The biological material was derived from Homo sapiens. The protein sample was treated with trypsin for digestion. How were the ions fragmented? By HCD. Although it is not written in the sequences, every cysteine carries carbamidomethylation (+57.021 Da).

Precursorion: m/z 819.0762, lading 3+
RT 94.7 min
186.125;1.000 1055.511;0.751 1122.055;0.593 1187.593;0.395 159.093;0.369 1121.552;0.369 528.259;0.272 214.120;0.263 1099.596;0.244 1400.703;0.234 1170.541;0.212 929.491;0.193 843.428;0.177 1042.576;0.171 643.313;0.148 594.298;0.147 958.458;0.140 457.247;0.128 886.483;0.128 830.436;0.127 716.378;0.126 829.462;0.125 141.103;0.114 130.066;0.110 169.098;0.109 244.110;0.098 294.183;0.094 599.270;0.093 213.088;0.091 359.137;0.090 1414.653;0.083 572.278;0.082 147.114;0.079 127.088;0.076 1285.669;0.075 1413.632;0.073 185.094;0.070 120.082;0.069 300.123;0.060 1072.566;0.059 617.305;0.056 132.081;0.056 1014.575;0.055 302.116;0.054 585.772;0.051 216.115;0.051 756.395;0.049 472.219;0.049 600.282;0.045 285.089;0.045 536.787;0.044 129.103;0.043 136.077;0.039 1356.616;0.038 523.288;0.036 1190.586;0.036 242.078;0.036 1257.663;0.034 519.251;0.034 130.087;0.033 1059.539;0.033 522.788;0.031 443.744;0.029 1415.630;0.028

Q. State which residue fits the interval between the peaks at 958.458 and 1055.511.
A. The match is proline (P): gap 97.053, residue mass 97.053.

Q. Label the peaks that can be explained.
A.
  147.114 y1
  294.183 y2
  457.247 y3
  572.278 y4
  643.313 y5
  756.395 y6
  843.428 y7
  958.458 y8
  1055.511 y9
  528.259 y9 2+
  1170.541 y10
  585.772 y10 2+
  1356.616 y11
  1413.632 y12
  1121.552 y19 2+
  214.120 b2
  929.491 b8
  1042.576 b9
  1099.596 b10
  1285.669 b11
  1400.703 b12
  129.103 y1-H2O
  130.087 y1-NH3
  519.251 y9-H2O 2+
  186.125 a2
  1014.575 a9
  185.094 internal DP-CO
  213.088 internal DP
  216.115 internal GW-CO
  244.110 internal GW
  300.123 internal PDS
  302.116 internal WD
  359.137 internal GWD
  472.219 internal LGWD
  599.270 internal PDSLAD
  617.305 internal PFRSE
  716.378 internal PFRSEV
  120.082 Imm-F
  136.077 Imm-Y
  159.093 Imm-W
  1122.055 y19 2+ isotope

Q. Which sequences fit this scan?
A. NVPFRSEVLGWDPDSLADYFK - near certain, 99%

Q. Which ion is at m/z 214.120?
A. For m/z 214.120, the assignment is b2: the first 2 residues (NV), charge 1+.

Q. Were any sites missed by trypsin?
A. The count is 1, after R5.

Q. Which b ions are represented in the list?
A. b2, b8, b9, b10, b11 and b12.